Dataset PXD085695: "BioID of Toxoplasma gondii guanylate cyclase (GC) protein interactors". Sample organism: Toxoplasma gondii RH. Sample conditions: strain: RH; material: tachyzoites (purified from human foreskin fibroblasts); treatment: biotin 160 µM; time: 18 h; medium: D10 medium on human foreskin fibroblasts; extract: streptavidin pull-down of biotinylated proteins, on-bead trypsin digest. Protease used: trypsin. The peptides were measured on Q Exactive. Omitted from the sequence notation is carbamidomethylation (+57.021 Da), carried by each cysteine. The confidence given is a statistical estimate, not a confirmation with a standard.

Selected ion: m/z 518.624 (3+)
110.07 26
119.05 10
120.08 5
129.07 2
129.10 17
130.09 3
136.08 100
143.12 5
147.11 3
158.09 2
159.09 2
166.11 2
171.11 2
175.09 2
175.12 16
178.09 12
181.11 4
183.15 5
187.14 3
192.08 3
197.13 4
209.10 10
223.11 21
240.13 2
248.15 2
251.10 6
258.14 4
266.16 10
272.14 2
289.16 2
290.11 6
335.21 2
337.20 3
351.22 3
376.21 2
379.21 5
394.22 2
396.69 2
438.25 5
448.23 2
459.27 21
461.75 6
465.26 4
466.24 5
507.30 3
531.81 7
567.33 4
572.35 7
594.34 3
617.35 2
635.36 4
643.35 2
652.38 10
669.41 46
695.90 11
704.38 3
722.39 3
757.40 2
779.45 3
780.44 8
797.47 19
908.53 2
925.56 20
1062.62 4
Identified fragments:
imm. H: 110.07
imm. Y: 136.08
int GI-CO: 143.12
y(1)-NH3+: 158.09
int GI: 171.11
y(1)+: 175.12
int AH-CO: 181.11
int AH: 209.10
a(2)+: 223.11
int SGI-H2O: 240.13
b(2)+: 251.10
int SGI: 258.14
int HK: 266.16
y(2)-NH3+: 272.14
y(2)+: 289.16
b(3)-H2O+: 290.11
y(6)++: 335.21
int AHK: 337.20
b(7)++: 379.21
int HKQ: 394.22
y(4)+: 459.27
int AHKQ: 465.26
y(9)++: 531.81
y(10)++: 567.33
y(5)+: 572.35
y(12)++: 652.38
y(6)+: 669.41
y(13)++: 695.90
b(7)+: 757.40
y(7)-NH3+: 780.44
y(7)+: 797.47
y(8)-NH3+: 908.53
y(8)+: 925.56
y(9)+: 1062.62
Top hit: YSGIAHKQPLGLNR - very high
Elemental formula: C69H112N22O19 | Share of listed intensity explained: 76% | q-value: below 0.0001